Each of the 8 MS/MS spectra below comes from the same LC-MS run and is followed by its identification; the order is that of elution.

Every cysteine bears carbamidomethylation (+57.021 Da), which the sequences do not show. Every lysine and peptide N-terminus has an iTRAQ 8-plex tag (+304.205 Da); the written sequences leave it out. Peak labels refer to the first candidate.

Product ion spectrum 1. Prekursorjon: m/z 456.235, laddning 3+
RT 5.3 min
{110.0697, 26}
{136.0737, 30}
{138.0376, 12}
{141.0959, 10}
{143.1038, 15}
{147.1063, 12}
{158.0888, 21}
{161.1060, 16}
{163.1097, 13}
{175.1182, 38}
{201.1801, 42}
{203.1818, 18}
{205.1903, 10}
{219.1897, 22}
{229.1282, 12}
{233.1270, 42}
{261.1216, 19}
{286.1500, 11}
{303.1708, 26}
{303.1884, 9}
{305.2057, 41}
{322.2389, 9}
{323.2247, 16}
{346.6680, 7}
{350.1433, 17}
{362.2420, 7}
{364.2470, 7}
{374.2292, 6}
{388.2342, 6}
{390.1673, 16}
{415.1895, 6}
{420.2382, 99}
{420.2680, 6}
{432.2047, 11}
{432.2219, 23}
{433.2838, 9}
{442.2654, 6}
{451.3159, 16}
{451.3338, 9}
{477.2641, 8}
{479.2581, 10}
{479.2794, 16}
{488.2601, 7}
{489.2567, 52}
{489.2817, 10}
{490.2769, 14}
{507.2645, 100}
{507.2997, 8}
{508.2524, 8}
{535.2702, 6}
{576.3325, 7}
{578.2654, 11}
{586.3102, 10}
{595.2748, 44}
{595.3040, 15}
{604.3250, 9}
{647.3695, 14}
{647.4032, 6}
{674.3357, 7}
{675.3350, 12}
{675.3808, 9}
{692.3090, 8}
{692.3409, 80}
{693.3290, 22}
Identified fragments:
175.1182: y1 +R
432.2219: y4 +EGA
595.2748: y5 +Y
692.3409: y6 +P
346.6680: y6^2+
420.2382: b1 +D
507.2645: b2 +S
604.3250: b3 +P
229.1282: y2-17
286.1500: y3-17
415.1895: y4-17
578.2654: y5-17
674.3357: y6-18
489.2567: b2-18
586.3102: b3-18
479.2794: a2
576.3325: a3
233.1270: internal-PY-28
261.1216: internal-PY
390.1673: internal-PYE
136.0737: imm Y
Proposed sequence: DSPAPYEGAR
Reliability: 0.99
Could also be: none in contention
Modified residues: only the fixed ones
Chemical formula: C52[13C]7H91N16[15N]O20
Explained intensity: 53%
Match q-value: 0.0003
Order taken from the database: E7-A9

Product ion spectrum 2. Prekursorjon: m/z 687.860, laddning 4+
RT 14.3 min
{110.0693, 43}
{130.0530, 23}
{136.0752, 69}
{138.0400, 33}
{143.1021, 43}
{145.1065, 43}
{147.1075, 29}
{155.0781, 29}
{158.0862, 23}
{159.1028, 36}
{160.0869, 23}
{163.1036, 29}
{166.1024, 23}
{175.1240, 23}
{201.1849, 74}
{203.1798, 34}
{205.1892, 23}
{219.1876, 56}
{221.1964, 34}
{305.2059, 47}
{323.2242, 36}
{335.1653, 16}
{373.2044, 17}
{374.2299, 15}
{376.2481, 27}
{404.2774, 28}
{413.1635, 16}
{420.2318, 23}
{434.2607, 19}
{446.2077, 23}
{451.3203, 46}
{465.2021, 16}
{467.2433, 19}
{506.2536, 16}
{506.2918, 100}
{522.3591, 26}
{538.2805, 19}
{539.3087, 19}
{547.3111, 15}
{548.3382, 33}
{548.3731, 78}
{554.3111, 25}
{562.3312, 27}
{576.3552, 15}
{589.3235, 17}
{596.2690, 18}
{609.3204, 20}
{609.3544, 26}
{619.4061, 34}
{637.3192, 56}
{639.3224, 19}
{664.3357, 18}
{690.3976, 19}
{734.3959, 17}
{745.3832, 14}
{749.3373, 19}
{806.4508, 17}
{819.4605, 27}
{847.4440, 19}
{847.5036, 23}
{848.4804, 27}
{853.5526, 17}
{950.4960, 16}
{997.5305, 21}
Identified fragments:
451.3203: y1 +K
548.3731: y2 +P
619.4061: y3 +A
506.2918: b2 +SN
637.3192: b3 +M
446.2077: internal-PGYQ
110.0693: imm H
136.0752: imm Y
Proposed sequence: SNMPLPGYQTTNEGTPHAPK
Reliability: 0.90
Could also be: none in contention
Modified residues: only the fixed ones
Chemical formula: C106[13C]14H190N32[15N]2O37S
Explained intensity: 24%
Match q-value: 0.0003
Order taken from the database: S1-N2, P4-H17

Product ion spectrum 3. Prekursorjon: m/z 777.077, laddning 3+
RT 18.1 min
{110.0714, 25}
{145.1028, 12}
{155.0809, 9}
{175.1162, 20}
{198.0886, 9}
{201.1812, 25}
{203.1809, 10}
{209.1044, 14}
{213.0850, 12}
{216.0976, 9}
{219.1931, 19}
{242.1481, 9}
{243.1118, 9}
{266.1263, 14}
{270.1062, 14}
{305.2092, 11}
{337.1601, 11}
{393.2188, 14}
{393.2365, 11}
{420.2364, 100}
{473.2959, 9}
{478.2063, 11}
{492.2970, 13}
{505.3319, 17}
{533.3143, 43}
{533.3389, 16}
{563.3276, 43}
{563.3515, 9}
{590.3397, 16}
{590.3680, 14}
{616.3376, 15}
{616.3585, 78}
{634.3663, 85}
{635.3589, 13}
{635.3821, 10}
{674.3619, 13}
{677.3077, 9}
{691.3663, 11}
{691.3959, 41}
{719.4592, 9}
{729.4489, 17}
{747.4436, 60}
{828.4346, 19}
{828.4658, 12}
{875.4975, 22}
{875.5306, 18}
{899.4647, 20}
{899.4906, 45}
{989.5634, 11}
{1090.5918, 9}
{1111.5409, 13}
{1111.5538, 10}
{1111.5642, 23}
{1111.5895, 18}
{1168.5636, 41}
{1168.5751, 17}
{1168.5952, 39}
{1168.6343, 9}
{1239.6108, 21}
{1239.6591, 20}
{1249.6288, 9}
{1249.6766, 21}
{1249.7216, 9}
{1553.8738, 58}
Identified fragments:
175.1162: y1 +R
393.2188: y3 +AF
492.2970: y4 +V
563.3276: y5 +A
691.3959: y6 +Q
828.4346: y7 +H
899.4906: y8 +A
1111.5642: y10 +PD
1168.5952: y11 +G
1239.6108: y12 +A
420.2364: b1 +D
533.3143: b2 +L
634.3663: b3 +T
747.4436: b4 +I
875.4975: b5 +Q
989.5634: b6 +N
1090.5918: b7 +T
674.3619: y6-17
616.3585: b3-18
729.4489: b4-18
505.3319: a2
719.4592: a4
155.0809: internal-GP
213.0850: internal-PD
216.0976: internal-NT
242.1481: internal-IQ
270.1062: internal-GPD
337.1601: internal-AHQ
110.0714: imm H
305.2092: tag ion
Proposed sequence: DLTIQNTAGPDAHQAVAFR
Reliability: 0.99
Could also be: none in contention
Modified residues: only the fixed ones
Chemical formula: C94[13C]7H161N30[15N]O32
Explained intensity: 61%
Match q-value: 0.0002
Order taken from the database: P10-D11, A17-F18

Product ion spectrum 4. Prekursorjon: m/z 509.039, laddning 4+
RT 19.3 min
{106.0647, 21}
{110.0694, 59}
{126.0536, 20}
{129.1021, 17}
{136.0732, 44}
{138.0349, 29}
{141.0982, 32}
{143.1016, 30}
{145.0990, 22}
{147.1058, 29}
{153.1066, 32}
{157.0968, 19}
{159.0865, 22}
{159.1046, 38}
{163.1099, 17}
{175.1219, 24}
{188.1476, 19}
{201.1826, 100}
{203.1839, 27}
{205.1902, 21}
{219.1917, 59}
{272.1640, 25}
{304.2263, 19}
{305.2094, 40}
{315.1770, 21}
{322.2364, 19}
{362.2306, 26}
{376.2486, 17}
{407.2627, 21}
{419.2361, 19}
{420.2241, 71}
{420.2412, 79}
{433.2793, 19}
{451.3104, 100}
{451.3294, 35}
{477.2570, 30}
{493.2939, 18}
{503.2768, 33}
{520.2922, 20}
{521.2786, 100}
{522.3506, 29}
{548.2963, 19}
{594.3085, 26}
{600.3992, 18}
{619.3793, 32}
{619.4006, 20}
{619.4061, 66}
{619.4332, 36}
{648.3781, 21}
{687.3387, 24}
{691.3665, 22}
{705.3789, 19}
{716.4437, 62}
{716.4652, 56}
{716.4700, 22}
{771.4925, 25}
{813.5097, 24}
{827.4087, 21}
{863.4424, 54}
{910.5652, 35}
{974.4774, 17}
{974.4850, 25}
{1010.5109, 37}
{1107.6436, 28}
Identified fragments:
451.3104: y1 +K
522.3506: y2 +A
619.4061: y3 +P
716.4652: y4 +P
813.5097: y5 +P
407.2627: y5^2+
910.5652: y6 +P
420.2412: b1 +D
521.2786: b2 +T
705.3789: b4 +PS
863.4424: b6 +TG
1010.5109: b7 +F
503.2768: b2-18
493.2939: a2
Proposed sequence: DTPSTGFLPPPPAK
Reliability: 0.99
Could also be: none in contention
Modified residues: only the fixed ones
Chemical formula: C80[13C]14H149N21[15N]2O26
Explained intensity: 31%
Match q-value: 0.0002
Order taken from the database: P3-S4, T5-G6

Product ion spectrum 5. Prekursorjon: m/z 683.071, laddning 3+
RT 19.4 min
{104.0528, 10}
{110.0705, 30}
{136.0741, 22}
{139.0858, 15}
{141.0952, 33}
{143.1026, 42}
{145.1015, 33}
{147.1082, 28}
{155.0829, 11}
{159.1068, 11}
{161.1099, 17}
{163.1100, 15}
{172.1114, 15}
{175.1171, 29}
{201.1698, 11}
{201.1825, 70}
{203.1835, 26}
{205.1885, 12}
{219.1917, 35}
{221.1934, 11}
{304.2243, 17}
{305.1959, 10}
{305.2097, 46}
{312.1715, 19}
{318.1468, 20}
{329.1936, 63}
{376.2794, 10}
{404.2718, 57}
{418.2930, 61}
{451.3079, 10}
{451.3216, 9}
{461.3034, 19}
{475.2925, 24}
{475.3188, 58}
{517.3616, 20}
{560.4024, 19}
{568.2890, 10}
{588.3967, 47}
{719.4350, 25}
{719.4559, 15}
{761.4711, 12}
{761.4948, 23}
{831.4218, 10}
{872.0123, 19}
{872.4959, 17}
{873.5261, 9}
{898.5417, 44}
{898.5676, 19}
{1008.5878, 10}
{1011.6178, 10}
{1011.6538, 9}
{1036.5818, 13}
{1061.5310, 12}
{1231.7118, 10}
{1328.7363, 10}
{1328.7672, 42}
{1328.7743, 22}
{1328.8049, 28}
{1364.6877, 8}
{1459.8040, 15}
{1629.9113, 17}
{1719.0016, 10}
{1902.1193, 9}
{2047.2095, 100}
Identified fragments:
175.1171: y1 +R
329.1936: y3 +PG
761.4948: y4 +K
898.5417: y5 +H
1011.6538: y6 +I
1231.7118: y8 +GY
1328.7743: y9 +P
1459.8040: y10 +M
1629.9113: y12 +GI
418.2930: b1 +I
475.3188: b2 +G
588.3967: b3 +I
719.4350: b4 +M
873.5261: b6 +PG
1036.5818: b7 +Y
1719.0016: b10 +IHK
312.1715: y3-17
560.4024: a3
2047.2095: parent
104.0528: imm M
110.0705: imm H
136.0741: imm Y
305.2097: tag ion
Proposed sequence: IGIMPGYIHKPGR
Reliability: 0.99
Could also be: none in contention
Modified residues: only the fixed ones
Chemical formula: C80[13C]14H155N25[15N]2O21S
Explained intensity: 46%
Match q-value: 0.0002
Order taken from the database: P11-G12

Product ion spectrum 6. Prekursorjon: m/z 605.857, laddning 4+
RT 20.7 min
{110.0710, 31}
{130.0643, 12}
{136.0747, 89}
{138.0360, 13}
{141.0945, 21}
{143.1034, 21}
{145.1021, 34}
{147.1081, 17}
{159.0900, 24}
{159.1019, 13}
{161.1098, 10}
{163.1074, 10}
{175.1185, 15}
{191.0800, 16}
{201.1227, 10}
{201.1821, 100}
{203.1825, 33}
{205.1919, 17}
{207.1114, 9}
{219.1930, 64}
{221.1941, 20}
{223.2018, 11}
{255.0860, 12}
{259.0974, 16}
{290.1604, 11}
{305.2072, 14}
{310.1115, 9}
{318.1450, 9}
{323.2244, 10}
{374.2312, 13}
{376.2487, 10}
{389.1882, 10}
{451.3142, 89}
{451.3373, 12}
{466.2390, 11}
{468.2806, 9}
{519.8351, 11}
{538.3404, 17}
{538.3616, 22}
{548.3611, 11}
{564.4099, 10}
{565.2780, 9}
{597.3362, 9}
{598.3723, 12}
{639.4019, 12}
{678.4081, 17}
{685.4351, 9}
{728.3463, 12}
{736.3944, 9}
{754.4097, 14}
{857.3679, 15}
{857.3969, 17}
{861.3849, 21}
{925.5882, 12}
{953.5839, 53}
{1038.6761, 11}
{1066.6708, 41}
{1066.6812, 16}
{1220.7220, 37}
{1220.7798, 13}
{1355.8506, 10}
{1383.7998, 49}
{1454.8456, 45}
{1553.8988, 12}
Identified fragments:
451.3142: y1 +K
538.3404: y2 +S
639.4019: y3 +T
754.4097: y4 +D
953.5839: b3 +KSE
1066.6708: b4 +I
1220.7220: b6 +PG
1383.7998: b7 +Y
1454.8456: b8 +A
1553.8988: b9 +V
736.3944: y4-18
468.2806: b3-18^2+
925.5882: a3
318.1450: internal-PGY
136.0747: imm Y
Proposed sequence: KSEIPGYAVLDTSK
Reliability: 0.99
Could also be: none in contention
Modified residues: only the fixed ones
Chemical formula: C88[13C]21H182N25[15N]3O32
Explained intensity: 37%
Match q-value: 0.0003
Order taken from the database: K1-E3, P5-G6

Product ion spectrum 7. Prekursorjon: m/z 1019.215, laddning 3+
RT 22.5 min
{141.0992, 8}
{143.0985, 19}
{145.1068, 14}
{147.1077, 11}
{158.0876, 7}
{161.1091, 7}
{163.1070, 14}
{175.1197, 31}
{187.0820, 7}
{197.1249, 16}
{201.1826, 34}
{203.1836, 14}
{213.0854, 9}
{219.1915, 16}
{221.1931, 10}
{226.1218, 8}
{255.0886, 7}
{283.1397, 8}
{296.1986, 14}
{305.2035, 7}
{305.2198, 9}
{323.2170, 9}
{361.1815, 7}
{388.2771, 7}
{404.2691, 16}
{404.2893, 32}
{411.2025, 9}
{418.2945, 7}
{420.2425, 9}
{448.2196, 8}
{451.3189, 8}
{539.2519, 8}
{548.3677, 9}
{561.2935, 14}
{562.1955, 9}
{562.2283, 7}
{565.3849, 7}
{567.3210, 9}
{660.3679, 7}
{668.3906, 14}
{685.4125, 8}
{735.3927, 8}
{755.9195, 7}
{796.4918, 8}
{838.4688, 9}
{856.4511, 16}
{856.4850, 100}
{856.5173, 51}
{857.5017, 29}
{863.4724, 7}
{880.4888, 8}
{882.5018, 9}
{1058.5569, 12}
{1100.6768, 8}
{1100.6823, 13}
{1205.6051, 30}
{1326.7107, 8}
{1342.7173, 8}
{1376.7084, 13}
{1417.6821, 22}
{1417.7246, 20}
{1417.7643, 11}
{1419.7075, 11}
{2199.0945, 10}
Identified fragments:
175.1197: y1 +R
361.1815: y3 +AD
448.2196: y4 +S
561.2935: y5 +L
660.3679: y6 +V
856.4850: y8 +PV
1058.5569: y10 +SD
1205.6051: y11 +F
1417.6821: y13 +PD
668.3906: b3 +VYT
1100.6823: b4 +K
838.4688: y8-18
420.2425: y8-17^2+
283.1397: internal-PQG
539.2519: internal-PQGQQ
Proposed sequence: VYTKPQGQQPDFSDPVVLSADR
Reliability: 0.99
Could also be: none in contention
Modified residues: only the fixed ones
Chemical formula: C122[13C]14H215N35[15N]2O42
Explained intensity: 33%
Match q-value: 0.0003
Order taken from the database: V1-T3, P5-Q9, P10-D11, S13-D14, P15-V16, A20-D21

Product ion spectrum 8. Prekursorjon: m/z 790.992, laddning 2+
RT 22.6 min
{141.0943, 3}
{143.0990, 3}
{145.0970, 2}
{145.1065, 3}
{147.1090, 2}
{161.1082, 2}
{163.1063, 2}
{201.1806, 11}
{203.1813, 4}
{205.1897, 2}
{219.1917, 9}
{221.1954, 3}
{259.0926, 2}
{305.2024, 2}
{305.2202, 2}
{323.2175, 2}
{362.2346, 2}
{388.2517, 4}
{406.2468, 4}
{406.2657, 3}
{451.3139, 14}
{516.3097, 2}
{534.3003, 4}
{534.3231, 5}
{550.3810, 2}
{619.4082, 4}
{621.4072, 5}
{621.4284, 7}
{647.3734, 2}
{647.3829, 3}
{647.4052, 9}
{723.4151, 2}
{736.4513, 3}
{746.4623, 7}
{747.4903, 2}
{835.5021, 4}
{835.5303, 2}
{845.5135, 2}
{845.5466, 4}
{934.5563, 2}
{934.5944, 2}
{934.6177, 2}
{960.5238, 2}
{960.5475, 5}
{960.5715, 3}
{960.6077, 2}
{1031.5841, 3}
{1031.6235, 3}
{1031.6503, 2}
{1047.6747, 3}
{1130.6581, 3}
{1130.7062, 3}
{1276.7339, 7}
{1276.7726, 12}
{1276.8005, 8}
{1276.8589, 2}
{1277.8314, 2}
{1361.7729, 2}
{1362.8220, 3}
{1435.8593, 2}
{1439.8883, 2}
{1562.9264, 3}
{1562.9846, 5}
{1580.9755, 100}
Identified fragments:
451.3139: y1 +K
550.3810: y2 +V
621.4284: y3 +A
736.4513: y4 +D
835.5303: y5 +V
934.5944: y6 +V
1047.6747: y7 +L
406.2657: b1 +T
534.3231: b2 +Q
647.4052: b3 +L
746.4623: b4 +V
845.5466: b5 +V
960.5715: b6 +D
1031.6235: b7 +A
1130.6581: b8 +V
516.3097: b2-18
619.4082: a3
Proposed sequence: TQLVVDAVK
Reliability: 0.99
Could also be: none in contention
Modified residues: only the fixed ones
Chemical formula: C57[13C]14H125N17[15N]2O20
Explained intensity: 23%
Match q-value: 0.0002
Order taken from the database: none

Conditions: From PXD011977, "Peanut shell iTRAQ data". Origin (species): Arachis hypogaea. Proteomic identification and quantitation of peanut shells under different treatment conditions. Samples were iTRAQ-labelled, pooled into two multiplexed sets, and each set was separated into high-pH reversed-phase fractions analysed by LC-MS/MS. Sample conditions: run type: fraction series; material: shell; extract: high-pH reversed-phase peptide fraction; itraq channels: mixed treatment conditions. Digestion protease: trypsin. Data acquired on TripleTOF 5600.